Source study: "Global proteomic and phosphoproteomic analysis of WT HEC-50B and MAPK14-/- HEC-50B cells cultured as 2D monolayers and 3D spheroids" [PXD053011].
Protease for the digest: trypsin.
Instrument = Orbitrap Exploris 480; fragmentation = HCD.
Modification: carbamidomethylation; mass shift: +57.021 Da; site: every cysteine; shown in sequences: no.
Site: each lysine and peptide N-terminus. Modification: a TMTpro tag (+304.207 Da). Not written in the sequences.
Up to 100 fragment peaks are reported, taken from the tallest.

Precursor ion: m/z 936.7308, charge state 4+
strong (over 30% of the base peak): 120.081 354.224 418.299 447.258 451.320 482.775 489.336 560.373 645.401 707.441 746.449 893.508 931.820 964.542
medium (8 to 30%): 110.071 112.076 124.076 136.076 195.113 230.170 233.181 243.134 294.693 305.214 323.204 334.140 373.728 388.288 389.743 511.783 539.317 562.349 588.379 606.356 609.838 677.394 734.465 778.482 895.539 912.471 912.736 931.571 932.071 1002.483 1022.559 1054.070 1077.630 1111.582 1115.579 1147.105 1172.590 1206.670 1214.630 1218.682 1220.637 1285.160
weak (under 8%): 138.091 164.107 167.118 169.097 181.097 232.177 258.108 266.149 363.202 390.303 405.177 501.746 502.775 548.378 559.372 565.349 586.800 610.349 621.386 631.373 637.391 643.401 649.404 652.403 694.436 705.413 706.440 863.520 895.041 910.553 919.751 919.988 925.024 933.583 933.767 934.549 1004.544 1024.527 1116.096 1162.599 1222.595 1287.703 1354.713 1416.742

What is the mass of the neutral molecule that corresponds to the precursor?
3742.894 Da, from (m/z − 1.00728) × 4.

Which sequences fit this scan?
LAAFADALEFADEEKES[Phospho]PVEFTGHK, probability 0.99

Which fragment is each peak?
110.07 = H immonium, 120.08 = F immonium, 243.13 = internal-LE, 258.11 = internal-ADA, 294.69 = y2++, 305.21 = whole tag, 323.20 = y3++, 334.14 = internal-FAD, 373.73 = y4++, 390.30 = a1, 405.18 = internal-AFAD, 418.30 = b1, 447.26 = y5++, 451.32 = y1, 489.34 = b2, 502.78 = y6-H2O++, 511.78 = y6++, 560.37 = b3, 562.35 = internal-EK, 588.38 = y2, 609.84 = y8++, 645.40 = y3, 707.44 = b4, 746.45 = y4, 778.48 = b5, 893.51 = b6, 925.02 = y11-H3PO4++, 964.54 = b7, 1004.54 = y6-H2O, 1022.56 = y6, 1054.07 = y13-H3PO4++, 1077.63 = b8, 1111.58 = y14-H3PO4++, 1147.11 = y15-H3PO4++, 1206.67 = b9, 1214.63 = b17-H3PO4++, 1218.68 = y8, 1220.64 = y16-H3PO4++, 1285.16 = y17-H3PO4++, 1287.70 = y9-H3PO4, 1416.74 = y10-H3PO4

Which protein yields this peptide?
Polynucleotide 5'-hydroxyl-kinase NOL9 (NOL9, Q5SY16), residues 471 to 495.

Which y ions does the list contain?
y1, y2, y3, y4, y5, y6 and y8.

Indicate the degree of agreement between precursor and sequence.
The theoretical m/z is 936.7311, which gives an error of -0.3 ppm.